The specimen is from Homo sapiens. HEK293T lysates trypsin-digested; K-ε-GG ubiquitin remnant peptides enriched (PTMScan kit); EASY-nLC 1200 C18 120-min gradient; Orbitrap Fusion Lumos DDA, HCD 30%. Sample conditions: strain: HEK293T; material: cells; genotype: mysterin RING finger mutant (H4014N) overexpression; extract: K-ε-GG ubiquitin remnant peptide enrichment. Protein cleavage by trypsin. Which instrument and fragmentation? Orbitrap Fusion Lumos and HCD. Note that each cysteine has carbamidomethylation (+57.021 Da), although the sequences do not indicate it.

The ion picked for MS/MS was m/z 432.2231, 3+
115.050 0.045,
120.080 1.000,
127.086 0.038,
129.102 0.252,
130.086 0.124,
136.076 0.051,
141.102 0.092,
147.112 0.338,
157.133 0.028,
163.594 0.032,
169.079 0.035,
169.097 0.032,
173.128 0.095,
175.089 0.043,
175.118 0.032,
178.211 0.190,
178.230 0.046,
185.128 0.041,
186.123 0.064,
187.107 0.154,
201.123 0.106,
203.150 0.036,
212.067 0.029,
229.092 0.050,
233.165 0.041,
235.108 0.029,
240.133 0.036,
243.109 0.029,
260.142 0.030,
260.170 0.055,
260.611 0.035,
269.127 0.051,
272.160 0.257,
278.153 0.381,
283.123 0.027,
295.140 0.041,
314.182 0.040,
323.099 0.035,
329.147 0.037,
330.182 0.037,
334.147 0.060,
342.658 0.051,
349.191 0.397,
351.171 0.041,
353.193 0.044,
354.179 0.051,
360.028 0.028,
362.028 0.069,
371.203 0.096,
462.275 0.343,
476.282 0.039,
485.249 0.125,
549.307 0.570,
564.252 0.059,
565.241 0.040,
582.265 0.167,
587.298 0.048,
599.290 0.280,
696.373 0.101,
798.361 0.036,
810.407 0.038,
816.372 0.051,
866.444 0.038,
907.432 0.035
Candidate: K(gg)QNNFSLAMK [99%]
PTMs: a diglycine remnant of ubiquitin on K1 | Elemental formula: C55H91N17O17S | Share of listed intensity explained: 73% | Backbone bonds with an ion: 8 of 9 | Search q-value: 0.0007 | From protein: DNA-dependent protein kinase catalytic subunit (PRKDC, P78527) | Residues: 3248-3257 | Organism: Homo sapiens | Observed mass: 1293.647 Da
Fragment annotation: {"120.080": "imm. F", "549.307": "y(5)", "349.191": "y(3)", "278.153": "y(2)", "462.275": "y(4)", "147.112": "y(1)", "599.290": "b(4)", "272.160": "internal SLA", "129.102": "y(1)-H2O", "582.265": "b(4)-NH3", "485.249": "b(3)", "130.086": "y(1)-NH3", "201.123": "internal SL", "696.373": "y(6)", "371.203": "b(2)", "173.128": "internal SL-CO", "354.179": "b(2)-NH3", "816.372": "b(6)-NH3", "229.092": "internal NN", "353.193": "b(2)-H2O", "185.128": "internal LA", "810.407": "y(7)", "907.432": "y(8)-NH3", "260.142": "y(2)-H2O", "235.108": "internal FS", "243.109": "internal QN", "157.133": "internal LA-CO"}